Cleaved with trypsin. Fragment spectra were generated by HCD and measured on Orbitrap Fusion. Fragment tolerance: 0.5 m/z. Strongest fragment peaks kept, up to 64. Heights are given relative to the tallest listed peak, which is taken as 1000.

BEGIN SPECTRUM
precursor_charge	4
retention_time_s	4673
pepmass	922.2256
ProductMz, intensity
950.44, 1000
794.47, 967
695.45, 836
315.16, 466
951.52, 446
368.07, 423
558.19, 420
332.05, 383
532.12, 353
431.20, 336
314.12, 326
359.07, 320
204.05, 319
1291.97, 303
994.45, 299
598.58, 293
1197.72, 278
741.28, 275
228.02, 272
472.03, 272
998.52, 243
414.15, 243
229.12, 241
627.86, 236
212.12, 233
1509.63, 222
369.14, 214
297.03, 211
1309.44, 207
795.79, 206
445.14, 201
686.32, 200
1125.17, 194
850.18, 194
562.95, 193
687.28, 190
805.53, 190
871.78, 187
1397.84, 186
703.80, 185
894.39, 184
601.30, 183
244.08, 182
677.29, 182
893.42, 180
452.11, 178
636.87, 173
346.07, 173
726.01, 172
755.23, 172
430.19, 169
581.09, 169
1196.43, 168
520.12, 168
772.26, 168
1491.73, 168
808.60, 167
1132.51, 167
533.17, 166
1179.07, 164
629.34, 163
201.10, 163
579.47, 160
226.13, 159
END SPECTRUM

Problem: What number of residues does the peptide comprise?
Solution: 33 amino acid residues.

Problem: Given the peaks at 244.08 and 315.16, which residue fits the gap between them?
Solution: Taking the difference yields 71.08, in agreement with alanine (A), residue mass 71.04.

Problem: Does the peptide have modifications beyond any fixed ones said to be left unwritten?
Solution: Yes, namely carbamidomethylation on C6.

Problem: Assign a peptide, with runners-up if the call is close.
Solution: DKAVEC(cam)YQMALSIKPNFAQSLNNLGVVYTVQGK (confident, 99%)

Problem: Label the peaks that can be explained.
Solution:
204.05  y(2)
226.13  b(2)-H2O
244.08  b(2)
297.03  b(3)-H2O
314.12  y(3)-H2O
315.16  b(3)
332.05  y(3)
414.15  b(4)
431.20  y(4)
532.12  y(5)
533.17  y(5) M+1
677.29  y(6)-H2O
686.32  b(6)-NH3
695.45  y(6)
755.23  b(13)++
794.47  y(7)
893.42  y(8)
950.44  y(9)
951.52  y(9) M+1
994.45  b(8)
998.52  b(17)++
1132.51  b(20)-H2O++
1196.43  b(10)
1291.97  y(12)
1309.44  b(11)
1491.73  y(14)
1509.63  b(13)